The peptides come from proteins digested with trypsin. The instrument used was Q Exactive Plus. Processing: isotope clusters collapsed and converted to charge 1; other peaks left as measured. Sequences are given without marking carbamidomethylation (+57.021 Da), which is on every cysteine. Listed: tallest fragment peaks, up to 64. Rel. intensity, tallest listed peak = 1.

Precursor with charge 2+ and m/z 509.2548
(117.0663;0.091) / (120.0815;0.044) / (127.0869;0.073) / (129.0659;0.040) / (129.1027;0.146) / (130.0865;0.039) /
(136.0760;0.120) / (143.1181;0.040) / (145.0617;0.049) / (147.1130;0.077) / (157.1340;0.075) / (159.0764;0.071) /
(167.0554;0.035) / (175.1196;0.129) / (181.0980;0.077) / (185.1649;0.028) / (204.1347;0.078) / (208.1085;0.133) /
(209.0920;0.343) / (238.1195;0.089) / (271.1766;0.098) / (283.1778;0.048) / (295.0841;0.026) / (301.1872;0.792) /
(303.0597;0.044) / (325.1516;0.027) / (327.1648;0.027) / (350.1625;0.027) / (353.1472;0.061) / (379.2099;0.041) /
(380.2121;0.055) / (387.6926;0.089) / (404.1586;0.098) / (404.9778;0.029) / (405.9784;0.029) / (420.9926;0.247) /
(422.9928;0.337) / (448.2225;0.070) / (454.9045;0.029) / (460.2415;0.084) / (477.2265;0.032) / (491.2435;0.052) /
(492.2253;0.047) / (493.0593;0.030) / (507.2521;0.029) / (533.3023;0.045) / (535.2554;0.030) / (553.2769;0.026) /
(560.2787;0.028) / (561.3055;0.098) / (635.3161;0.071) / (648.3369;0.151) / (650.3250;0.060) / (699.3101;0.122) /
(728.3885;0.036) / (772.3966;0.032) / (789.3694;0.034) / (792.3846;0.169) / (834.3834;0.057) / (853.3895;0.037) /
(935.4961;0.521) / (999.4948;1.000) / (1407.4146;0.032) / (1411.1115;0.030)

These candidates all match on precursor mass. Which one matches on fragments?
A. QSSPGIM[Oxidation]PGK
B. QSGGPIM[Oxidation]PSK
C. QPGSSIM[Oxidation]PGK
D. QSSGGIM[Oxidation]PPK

C = QPGSSIM[Oxidation]PGK. Compare the matched b and y ions: 5 for A, 1 for B, 7 for C and 1 for D.

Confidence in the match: 0.99
Interpreted peaks:
| m/z | ion |
|---|---|
| 129.1027 | y1-H2O |
| 130.0865 | y1-NH3 |
| 147.1130 | y1 |
| 204.1347 | y2 |
| 208.1085 | b2-H2O |
| 209.0920 | b2-NH3 |
| 283.1778 | y3-H2O |
| 301.1872 | y3 |
| 353.1472 | b4-NH3 |
| 387.6926 | y8-H2O++ |
| 448.2225 | y4 |
| 561.3055 | y5 |
| 648.3369 | y6 |
| 699.3101 | b7-H2O |
| 728.3885 | y8-CH4SO |
| 792.3846 | y8 |
| 853.3895 | b9-H2O |